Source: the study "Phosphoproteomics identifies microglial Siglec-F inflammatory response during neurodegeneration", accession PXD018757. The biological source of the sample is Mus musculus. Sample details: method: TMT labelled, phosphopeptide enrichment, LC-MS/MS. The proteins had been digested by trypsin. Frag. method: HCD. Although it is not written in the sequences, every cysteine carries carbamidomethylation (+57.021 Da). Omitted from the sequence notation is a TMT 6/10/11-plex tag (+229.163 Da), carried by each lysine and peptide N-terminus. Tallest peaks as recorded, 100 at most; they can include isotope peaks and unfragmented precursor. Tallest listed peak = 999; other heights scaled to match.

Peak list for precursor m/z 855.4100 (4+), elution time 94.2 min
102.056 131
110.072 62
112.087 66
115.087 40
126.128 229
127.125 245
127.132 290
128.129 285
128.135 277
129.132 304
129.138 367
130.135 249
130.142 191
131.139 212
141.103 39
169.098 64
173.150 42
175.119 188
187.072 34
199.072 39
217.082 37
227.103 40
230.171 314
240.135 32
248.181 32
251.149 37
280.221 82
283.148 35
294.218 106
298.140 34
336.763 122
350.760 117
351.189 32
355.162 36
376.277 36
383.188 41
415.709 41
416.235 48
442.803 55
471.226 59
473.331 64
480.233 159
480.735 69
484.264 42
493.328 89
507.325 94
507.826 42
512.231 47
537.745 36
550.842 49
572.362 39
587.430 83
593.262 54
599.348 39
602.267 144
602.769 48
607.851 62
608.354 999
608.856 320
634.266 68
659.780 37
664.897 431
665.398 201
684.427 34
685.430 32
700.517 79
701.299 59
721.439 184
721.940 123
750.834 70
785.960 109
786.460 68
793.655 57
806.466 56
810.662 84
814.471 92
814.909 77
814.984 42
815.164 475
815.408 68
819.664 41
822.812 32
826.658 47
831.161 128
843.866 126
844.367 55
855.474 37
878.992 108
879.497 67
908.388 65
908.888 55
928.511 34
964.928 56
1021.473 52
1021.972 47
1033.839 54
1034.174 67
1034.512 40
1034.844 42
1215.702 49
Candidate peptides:
  KLPSESDLLEGEVT[Phospho]DEDEEAEM[Oxidation]SRR	0.99
Mods: phosphorylation on T14 and oxidation on M22; Share of listed intensity explained: 70%; Protein: Inactive phospholipase C-like protein 1 (Plcl1, Q3USB7); Location: 544-568; Protein's organism: Mus musculus; Precursor neutral mass: 3417.611 Da
Fragment annotation: 102.056 (immonium E); 112.087 (immonium R-NH3); 126.128 (reporter); 127.125 (reporter); 127.132 (reporter); 128.129 (reporter); 128.135 (reporter); 129.132 (reporter); 129.138 (reporter); 130.135 (reporter); 130.142 (reporter); 131.139 (reporter); 175.119 (y1); 187.072 (int. EG); 199.072 (int. SE-H2O); 217.082 (int. SE); 230.171 (intact tag); 251.149 (y4-CH4SO^2+); 283.148 (y4^2+); 294.218 (b1^2+); 350.760 (b2^2+); 351.189 (y6-CH4SO^2+); 383.188 (y6^2+); 442.803 (b4^2+); 480.233 (y8-CH4SO^2+); 480.735 (y8-CH4SO^2+ M+1); 507.325 (b5^2+); 507.826 (b5^2+ M+1); 512.231 (y8^2+); 550.842 (b6^2+); 587.430 (b1); 599.348 (b7-H2O^2+); 602.267 (y10-CH4SO^2+); 602.769 (y10-CH4SO^2+ M+1); 608.354 (b7^2+); 608.856 (b7^2+ M+1); 634.266 (y10^2+); 664.897 (b8^2+); 665.398 (b8^2+ M+1); 700.517 (b2); 721.439 (b9^2+); 721.940 (b9^2+ M+1); 785.960 (b10^2+); 786.460 (b10^2+ M+1); 814.471 (b11^2+); 822.812 (y13-H2O^2+); 878.992 (b12^2+); 879.497 (b12^2+ M+1); 1215.702 (b7)